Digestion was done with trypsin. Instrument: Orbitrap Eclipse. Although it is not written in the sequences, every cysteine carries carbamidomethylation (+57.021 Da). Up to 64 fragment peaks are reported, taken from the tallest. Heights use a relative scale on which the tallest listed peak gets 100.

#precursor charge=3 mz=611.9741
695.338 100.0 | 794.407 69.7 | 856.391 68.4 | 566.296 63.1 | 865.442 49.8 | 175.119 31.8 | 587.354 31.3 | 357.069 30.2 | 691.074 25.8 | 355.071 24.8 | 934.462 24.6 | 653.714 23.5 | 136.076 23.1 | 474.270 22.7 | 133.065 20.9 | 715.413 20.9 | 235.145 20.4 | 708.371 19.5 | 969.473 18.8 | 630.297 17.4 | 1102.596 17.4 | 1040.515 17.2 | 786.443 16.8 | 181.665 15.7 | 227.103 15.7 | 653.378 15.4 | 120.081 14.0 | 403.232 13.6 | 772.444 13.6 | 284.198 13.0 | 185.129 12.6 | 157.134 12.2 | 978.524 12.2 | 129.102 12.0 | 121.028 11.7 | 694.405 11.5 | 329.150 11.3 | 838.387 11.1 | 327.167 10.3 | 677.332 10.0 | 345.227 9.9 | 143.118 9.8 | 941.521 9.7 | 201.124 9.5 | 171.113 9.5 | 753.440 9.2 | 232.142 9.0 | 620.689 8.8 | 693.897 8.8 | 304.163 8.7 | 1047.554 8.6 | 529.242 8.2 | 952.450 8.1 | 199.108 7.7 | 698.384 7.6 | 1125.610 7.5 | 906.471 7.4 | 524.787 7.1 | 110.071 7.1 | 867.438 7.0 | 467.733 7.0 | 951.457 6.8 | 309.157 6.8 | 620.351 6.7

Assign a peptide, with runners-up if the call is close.
- LGPNM[+15.9949]TPELAVEYVER: 99%

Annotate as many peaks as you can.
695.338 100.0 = y5 | 794.407 69.7 = y6 | 856.391 68.4 = b8 | 566.296 63.1 = y4 | 865.442 49.8 = y7 | 175.119 31.8 = y1 | 587.354 31.3 = unassigned | 357.069 30.2 = unassigned | 691.074 25.8 = unassigned | 355.071 24.8 = unassigned | 934.462 24.6 = unassigned | 653.714 23.5 = unassigned | 136.076 23.1 = imm(Y) | 474.270 22.7 = unassigned | 133.065 20.9 = unassigned | 715.413 20.9 = unassigned | 235.145 20.4 = unassigned | 708.371 19.5 = unassigned | 969.473 18.8 = b9 | 630.297 17.4 = b6 | 1102.596 17.4 = unassigned | 1040.515 17.2 = b10 | 786.443 16.8 = unassigned | 181.665 15.7 = unassigned | 227.103 15.7 = internal PE | 653.378 15.4 = unassigned | 120.081 14.0 = unassigned | 403.232 13.6 = y3 | 772.444 13.6 = unassigned | 284.198 13.0 = internal LAV | 185.129 12.6 = internal LA | 157.134 12.2 = internal LA-28 | 978.524 12.2 = y8 | 129.102 12.0 = unassigned | 121.028 11.7 = unassigned | 694.405 11.5 = unassigned | 329.150 11.3 = unassigned | 838.387 11.1 = b8-18 | 327.167 10.3 = unassigned | 677.332 10.0 = y5-18 | 345.227 9.9 = unassigned | 143.118 9.8 = a2 | 941.521 9.7 = unassigned | 201.124 9.5 = unassigned | 171.113 9.5 = b2 | 753.440 9.2 = unassigned | 232.142 9.0 = unassigned | 620.689 8.8 = unassigned | 693.897 8.8 = unassigned | 304.163 8.7 = y2 | 1047.554 8.6 = unassigned | 529.242 8.2 = b5 | 952.450 8.1 = b9-17 | 199.108 7.7 = internal TP | 698.384 7.6 = unassigned | 1125.610 7.5 = unassigned | 906.471 7.4 = unassigned | 524.787 7.1 = unassigned | 110.071 7.1 = unassigned | 867.438 7.0 = unassigned | 467.733 7.0 = unassigned | 951.457 6.8 = b9-18 | 309.157 6.8 = unassigned | 620.351 6.7 = unassigned